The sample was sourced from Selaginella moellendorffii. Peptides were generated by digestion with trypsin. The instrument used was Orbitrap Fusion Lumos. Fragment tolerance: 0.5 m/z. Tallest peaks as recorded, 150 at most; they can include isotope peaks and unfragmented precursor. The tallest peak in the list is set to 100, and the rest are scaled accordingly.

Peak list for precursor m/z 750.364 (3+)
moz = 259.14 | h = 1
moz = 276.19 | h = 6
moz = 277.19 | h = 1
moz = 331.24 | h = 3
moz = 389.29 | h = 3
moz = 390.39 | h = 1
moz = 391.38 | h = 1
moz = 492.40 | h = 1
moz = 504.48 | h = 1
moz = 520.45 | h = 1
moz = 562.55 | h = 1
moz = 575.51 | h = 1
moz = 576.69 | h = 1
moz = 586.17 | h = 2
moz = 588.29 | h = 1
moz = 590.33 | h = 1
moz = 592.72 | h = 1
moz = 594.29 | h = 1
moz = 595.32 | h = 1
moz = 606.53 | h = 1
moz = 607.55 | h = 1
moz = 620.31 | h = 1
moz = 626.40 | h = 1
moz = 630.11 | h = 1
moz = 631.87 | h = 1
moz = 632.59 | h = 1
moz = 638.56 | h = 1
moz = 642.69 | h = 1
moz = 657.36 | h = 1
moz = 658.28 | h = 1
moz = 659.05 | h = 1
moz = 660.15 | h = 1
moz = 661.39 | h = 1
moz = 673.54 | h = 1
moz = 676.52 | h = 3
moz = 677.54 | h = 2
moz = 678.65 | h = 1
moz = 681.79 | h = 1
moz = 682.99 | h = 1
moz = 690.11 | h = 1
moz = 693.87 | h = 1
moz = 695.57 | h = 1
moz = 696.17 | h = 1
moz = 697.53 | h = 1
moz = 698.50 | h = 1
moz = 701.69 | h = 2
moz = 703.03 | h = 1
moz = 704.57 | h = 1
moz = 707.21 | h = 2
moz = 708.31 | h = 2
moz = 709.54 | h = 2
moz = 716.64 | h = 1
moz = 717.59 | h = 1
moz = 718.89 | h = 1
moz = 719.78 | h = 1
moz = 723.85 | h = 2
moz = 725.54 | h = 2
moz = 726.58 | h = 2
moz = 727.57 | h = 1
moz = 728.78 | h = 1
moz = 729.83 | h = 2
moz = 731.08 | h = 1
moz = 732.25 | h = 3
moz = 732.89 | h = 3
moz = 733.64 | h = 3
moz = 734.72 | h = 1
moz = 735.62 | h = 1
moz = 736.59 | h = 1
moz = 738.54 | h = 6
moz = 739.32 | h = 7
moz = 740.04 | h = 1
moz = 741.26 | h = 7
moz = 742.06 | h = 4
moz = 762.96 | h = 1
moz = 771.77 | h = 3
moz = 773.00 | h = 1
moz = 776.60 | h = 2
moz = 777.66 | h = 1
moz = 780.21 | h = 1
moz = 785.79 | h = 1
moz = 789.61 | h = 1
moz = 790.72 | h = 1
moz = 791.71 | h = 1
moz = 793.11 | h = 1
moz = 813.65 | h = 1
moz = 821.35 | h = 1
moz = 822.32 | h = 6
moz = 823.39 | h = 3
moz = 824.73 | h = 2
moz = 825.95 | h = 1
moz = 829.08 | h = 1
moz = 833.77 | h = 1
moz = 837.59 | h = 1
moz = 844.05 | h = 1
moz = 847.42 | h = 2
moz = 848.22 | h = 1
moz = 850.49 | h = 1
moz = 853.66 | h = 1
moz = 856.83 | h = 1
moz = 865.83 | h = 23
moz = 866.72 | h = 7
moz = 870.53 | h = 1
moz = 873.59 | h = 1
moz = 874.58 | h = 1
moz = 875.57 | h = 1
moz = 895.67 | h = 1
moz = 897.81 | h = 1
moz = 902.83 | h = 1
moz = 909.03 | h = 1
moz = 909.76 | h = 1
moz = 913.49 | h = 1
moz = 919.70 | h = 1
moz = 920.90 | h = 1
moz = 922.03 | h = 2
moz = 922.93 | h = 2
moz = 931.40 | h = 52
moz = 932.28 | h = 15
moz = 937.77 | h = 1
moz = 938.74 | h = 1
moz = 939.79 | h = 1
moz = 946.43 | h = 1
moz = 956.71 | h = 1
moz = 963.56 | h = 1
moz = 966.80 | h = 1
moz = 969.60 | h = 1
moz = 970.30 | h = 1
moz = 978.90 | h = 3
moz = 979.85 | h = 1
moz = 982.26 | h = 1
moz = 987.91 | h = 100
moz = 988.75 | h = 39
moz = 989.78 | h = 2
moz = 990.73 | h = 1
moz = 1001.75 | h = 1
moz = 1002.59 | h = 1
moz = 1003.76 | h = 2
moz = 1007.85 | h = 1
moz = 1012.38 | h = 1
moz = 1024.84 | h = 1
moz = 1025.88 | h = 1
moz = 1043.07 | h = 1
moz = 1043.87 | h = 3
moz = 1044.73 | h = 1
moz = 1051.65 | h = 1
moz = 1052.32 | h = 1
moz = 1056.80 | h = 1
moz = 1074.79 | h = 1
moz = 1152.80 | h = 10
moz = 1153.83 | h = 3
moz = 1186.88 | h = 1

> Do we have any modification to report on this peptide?
No, nothing to report.

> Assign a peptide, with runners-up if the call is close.
FQIMSTEEIDEHLTAISER, secure, 99%

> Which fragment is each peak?
676.52: y6
707.21: y12++
865.83: y15++
931.40: y16++
987.91: y17++
276.19: b2
389.29: b3
1152.80: y10-H2O
390.39: b3 isotope
1153.83: y10-H2O isotope

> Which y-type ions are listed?
y6, y12, y15, y16 and y17.

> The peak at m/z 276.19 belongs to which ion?
Peak m/z 276.19 -> b2: the first 2 residues (FQ), charge 1+.